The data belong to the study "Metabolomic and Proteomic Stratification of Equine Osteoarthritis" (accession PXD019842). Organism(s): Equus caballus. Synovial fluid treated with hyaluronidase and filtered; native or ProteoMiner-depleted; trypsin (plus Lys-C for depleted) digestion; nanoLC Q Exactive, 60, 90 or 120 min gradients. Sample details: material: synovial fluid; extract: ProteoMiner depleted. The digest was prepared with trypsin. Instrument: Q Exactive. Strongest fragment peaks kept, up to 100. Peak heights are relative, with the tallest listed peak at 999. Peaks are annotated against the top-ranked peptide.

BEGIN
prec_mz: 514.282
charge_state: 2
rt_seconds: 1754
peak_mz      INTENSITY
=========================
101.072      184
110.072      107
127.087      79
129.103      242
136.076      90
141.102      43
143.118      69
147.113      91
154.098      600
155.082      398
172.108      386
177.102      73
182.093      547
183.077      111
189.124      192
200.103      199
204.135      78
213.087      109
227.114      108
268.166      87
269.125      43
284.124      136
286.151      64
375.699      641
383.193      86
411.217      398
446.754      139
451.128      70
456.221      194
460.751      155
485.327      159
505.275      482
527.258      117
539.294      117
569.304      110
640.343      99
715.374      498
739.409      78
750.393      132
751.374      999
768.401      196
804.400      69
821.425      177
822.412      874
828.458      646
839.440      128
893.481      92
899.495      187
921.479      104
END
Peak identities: 751.374 [b7-NH3+], 822.412 [b8-NH3+], 828.458 [y8+], 375.699 [b7-H2O++], 182.093 [b2-H2O+], 715.374 [y7+], 505.275 [p-H2O++], 411.217 [b8-H2O++], 172.108 [a2+], 200.103 [b2+], 768.401 [b7+], 456.221 [SRPD internal], 189.124 [y2+], 899.495 [y9+], 101.072 [a1+], 821.425 [b8-H2O+], 460.751 [b9-H2O++], 284.124 [PDA internal], 750.393 [b7-H2O+], 839.440 [b8+], 539.294 [b5-NH3+], 183.077 [b2-NH3+], 213.087 [PD internal], 921.479 [b9-NH3+], 383.193 [b4-NH3+]
Peptide call: QAISRPDAVA
Reliability: very high, 99%
Modified residues: none | Theoretical neutral mass: 1026.5458 Da | Explained intensity: 72% | Cleavages seen: 5 of 9 | Source protein: Ig mu chain C region (IGHM, A0A3Q2H908) | Observed mass: 1026.549 Da | Order not shown by the fragments: S4-D7, V9-A10